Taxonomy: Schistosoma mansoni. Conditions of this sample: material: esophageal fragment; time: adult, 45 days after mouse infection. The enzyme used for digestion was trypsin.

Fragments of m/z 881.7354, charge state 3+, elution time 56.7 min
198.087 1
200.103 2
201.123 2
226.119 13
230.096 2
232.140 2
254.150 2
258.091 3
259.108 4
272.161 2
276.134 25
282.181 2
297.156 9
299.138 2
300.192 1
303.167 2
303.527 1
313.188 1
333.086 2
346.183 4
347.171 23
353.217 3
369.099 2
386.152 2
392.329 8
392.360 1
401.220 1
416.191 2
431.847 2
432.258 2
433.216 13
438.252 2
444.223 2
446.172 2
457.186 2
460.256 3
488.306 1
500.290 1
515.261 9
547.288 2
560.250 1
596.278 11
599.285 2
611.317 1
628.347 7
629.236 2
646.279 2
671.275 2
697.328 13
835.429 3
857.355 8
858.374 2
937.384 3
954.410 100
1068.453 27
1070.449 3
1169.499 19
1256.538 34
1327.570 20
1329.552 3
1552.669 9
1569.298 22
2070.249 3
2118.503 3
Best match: FQALSVLGDC[+57.0215]PQASTNPC[+57.0215]TYSNGR [near certain]
PTMs: carbamidomethylation on C10 and carbamidomethylation on C18 | Elemental formula: C110H171N33O39S2 | Precursor mass error: -0.4 ppm | Share of listed intensity explained: 81% | Measured neutral mass: 2642.184 Da
Annotated peaks: [(954.410, "y8+"), (1256.538, "y11+"), (1068.453, "y9+"), (276.134, "b2+"), (347.171, "b3+"), (1327.570, "y12+"), (1169.499, "y10+"), (697.328, "y6+"), (226.119, "int PQ"), (433.216, "y4+"), (596.278, "y5+"), (1552.669, "y14+"), (297.156, "int PQA"), (857.355, "y7+"), (628.347, "b6-H2O+"), (346.183, "y3+"), (259.108, "b2-NH3+"), (460.256, "b4+"), (937.384, "y8-NH3+"), (258.091, "int C[+57.0215]P"), (333.086, "int GDC[+57.0215]"), (457.186, "int C[+57.0215]PQA"), (200.103, "int QA"), (547.288, "b5+"), (432.258, "a4+"), (254.150, "int ALS-H2O"), (386.152, "int C[+57.0215]PQ"), (282.181, "int LSV-H2O"), (232.140, "y2+"), (416.191, "y4-NH3+"), (201.123, "int LS"), (230.096, "int C[+57.0215]P-CO"), (446.172, "int LGDC[+57.0215]"), (272.161, "int ALS"), (313.188, "int QAL"), (300.192, "int LSV")]